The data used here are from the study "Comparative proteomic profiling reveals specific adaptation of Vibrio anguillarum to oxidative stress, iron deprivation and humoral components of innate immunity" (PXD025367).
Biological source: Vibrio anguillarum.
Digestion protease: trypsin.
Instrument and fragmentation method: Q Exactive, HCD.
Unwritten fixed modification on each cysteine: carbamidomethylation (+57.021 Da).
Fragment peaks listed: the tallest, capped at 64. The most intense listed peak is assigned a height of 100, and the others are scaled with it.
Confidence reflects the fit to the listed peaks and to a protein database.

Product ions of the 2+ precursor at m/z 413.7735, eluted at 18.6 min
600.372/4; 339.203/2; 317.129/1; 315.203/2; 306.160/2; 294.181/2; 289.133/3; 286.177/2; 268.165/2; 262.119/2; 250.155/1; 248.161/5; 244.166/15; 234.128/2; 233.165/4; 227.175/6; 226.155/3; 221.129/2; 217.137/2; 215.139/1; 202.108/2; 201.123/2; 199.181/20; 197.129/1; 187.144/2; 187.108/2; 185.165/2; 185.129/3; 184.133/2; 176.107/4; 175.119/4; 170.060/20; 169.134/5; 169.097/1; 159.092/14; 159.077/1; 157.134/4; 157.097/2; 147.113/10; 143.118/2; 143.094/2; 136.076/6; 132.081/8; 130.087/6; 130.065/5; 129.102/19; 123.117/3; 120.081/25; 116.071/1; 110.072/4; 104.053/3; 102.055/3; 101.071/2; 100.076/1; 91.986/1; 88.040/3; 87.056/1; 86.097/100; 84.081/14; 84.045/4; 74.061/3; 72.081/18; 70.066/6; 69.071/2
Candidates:
#1 ILAITAPK (0.65)
#2 LLVEKPK (0.15)
#3 ILEVKPK (0.10)
#4 LLIKDPK (0.05)
Annotated peaks (best match):
* 70.066 = Imm-P
* 74.061 = Imm-T
* 84.081 = Imm-K-NH3
* 86.097 = Imm-L/I
* 129.102 = y1-H2O
* 130.087 = y1-NH3
* 147.113 = y1
* 157.134 = int LA-CO
* 169.097 = int AP
* 185.129 = int LA
* 187.144 = int IT-CO
* 197.129 = int IT-H2O
* 199.181 = a2
* 215.139 = int IT
* 226.155 = y2-H2O
* 227.175 = b2
* 244.166 = y2
* 268.165 = int AIT-H2O
* 286.177 = int AIT
* 315.203 = y3
* 600.372 = y6